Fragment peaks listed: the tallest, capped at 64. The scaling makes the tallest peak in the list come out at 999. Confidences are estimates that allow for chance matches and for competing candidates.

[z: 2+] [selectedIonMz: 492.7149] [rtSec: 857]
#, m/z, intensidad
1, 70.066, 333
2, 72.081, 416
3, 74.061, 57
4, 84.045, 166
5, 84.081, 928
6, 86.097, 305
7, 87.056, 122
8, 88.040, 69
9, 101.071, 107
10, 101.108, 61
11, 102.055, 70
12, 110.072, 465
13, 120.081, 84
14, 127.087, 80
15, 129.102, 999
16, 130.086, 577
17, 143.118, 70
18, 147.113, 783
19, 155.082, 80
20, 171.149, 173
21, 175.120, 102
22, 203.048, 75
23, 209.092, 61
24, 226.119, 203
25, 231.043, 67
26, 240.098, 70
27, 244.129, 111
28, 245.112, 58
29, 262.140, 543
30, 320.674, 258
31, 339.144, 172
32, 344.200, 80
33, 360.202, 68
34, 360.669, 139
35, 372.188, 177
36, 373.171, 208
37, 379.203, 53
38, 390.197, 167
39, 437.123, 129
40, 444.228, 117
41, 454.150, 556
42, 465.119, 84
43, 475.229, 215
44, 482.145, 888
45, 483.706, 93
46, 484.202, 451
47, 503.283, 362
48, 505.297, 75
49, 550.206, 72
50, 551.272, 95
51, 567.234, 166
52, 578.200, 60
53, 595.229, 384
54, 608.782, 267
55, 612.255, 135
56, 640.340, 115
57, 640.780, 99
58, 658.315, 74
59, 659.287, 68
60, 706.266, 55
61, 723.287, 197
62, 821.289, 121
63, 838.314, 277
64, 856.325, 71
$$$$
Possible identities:
  C(pyrocam)SNHLQDK (likely)
Neutral mass: 983.415 Da
Fragment annotation:
84.05  immonium Q-NH3
84.08  immonium K-NH3
86.10  immonium L/I
87.06  immonium N
88.04  immonium D
101.07  immonium Q
101.11  immonium K
110.07  immonium H
129.10  y1-H2O
130.09  y1-NH3
147.11  y1
203.05  a2
231.04  b2
244.13  y2-H2O
245.11  y2-NH3
262.14  y2
320.67  y5^2
372.19  y3-H2O
373.17  y3-NH3
390.20  y3
454.15  a4
465.12  b4-NH3
482.15  b4
483.71  precursor-H2O^2
484.20  precursor-NH3^2
503.28  y4
567.23  a5
578.20  b5-NH3
595.23  b5
640.34  y5
706.27  b6-NH3
723.29  b6
821.29  b7-NH3
838.31  b7

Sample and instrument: Organism(s): Homo sapiens. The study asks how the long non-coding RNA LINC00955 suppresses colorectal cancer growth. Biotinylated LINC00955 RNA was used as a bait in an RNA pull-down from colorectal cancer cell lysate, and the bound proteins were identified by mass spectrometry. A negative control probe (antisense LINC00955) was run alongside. Experimental condition: treatment: bait: biotinylated LINC00955 RNA probe. Proteolysis: trypsin. For these measurements the instrument was Q Exactive HF and fragmentation was done by HCD.